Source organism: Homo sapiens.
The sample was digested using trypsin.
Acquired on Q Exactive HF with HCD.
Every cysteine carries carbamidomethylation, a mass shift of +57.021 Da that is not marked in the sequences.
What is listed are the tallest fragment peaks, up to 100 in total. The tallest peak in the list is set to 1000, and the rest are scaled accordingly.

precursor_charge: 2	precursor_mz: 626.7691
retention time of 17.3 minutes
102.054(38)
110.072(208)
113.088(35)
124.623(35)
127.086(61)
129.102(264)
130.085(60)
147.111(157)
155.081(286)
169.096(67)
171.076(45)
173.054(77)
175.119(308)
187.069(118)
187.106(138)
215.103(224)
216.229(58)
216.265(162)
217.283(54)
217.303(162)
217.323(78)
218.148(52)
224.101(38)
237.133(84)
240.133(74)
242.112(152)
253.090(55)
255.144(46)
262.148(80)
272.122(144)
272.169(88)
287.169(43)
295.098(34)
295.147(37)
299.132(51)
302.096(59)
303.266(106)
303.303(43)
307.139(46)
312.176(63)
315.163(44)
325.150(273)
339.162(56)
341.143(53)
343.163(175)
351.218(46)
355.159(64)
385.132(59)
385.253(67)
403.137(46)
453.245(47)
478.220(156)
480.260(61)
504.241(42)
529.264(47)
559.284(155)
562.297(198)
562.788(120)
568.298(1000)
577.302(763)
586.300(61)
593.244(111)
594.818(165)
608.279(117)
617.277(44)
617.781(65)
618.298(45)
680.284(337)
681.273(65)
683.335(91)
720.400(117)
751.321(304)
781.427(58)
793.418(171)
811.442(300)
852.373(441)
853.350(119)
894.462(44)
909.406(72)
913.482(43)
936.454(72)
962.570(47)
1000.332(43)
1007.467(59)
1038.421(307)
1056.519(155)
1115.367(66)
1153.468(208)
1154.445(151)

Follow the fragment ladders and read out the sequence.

The precursor m/z of 626.7691 at charge 2+ translates to a neutral mass of 1251.524 Da.

Reading from the C-terminal end, the y series starts at water plus a proton (19.018):
y1 175.119: +156.101 = R
y2 262.148: +87.029 = S
y4 478.220: +216.072 = possibly D + T, or E + S (order not shown)
y5 593.244: +115.024 = D
y6 680.284: +87.040 = S
y7 751.321: +71.037 = A
y8 852.373: +101.052 = T
y10 1038.421: +186.048 = possibly A + D, or E + G (order not shown)
y11 1153.468: +115.047 = D
What remains between the final y ion and the whole peptide (MH+)? 99.06 = V

Series: b; read from: N-terminus; start: a proton (1.007):
b2 215.103: +214.096 = possibly D + V (order not shown)
b3 272.122: +57.019 = G

Joining the ladders at b 272.122 and y 852.373: 129.04 = E

These steps get as far as VDGETASD[216.072 Da]SR, leaving the gaps open.

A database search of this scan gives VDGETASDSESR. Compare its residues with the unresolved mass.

216.072 Da is SE, whose residues add up to 216.075.
Total: 1251.522 Da calculated, 1251.524 Da from the precursor.

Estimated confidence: 0.99
Identified fragments: 175.119 (y1), 262.148 (y2), 478.220 (y4), 593.244 (y5), 680.284 (y6), 751.321 (y7), 852.373 (y8), 1038.421 (y10), 1153.468 (y11), 215.103 (b2), 272.122 (b3), 187.106 (a2), 302.096 (DGE internal), 102.054 (imm. E)